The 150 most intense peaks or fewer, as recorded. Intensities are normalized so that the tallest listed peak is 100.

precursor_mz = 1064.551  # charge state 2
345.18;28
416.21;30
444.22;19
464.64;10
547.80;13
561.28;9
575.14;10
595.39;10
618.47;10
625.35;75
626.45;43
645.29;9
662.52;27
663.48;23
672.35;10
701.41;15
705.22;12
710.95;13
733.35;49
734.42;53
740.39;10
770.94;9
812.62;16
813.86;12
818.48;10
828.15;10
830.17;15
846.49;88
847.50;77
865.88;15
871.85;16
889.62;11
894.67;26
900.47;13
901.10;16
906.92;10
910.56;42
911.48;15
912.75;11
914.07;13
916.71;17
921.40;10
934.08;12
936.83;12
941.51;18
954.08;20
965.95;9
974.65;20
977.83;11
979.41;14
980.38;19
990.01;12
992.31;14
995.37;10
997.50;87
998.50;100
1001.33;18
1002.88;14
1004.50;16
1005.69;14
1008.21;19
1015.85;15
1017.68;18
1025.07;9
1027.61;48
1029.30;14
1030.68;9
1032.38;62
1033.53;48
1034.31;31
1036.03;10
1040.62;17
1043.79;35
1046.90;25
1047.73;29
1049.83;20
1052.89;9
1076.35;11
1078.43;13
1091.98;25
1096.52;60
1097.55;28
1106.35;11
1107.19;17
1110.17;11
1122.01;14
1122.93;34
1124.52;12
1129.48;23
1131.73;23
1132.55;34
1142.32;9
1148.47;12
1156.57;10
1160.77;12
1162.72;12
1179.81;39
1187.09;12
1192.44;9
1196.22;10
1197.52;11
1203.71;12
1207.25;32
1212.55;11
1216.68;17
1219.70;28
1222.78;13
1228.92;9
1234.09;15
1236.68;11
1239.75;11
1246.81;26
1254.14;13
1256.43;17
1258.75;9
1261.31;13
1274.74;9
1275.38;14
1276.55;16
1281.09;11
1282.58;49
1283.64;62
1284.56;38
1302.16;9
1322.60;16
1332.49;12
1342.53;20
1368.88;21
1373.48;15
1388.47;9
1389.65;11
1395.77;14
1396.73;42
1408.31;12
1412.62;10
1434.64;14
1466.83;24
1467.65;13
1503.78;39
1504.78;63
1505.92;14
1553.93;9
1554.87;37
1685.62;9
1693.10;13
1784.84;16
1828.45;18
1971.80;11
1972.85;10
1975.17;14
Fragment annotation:
m/z 625.35: y5
m/z 740.39: y6
m/z 910.56: y8
m/z 997.50: y9
m/z 1096.52: y10
m/z 1282.58: y11
m/z 1395.77: y12
m/z 1466.83: y13
m/z 1553.93: y14
m/z 345.18: b1
m/z 444.22: b2
m/z 733.35: b5
m/z 846.49: b6
m/z 1503.78: b12
m/z 416.21: a2
m/z 818.48: a6
m/z 1004.50: a7
m/z 911.48: y8 isotope
m/z 1097.55: y10 isotope
m/z 1467.65: y13 isotope
Peptide call: [TMT6plex]-DVMSALWVSGLDSSYLR
Reliability: 0.99
Chemical formula: C92[13C]4H151N22[15N]O29S
Calculated mass: 2127.0873 Da
Bond coverage: 11 of 16
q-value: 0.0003
Protein match: Gigaxonin (GAN, Q9H2C0)
Residues the ladder does not order: G10-L11, S13-R17

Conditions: The sample originates from Homo sapiens. Proteolysis was carried out with trypsin. For these measurements the instrument was Orbitrap Fusion Lumos and fragmentation was done by CID. Low-resolution MS/MS; allow 0.5 m/z on fragment masses.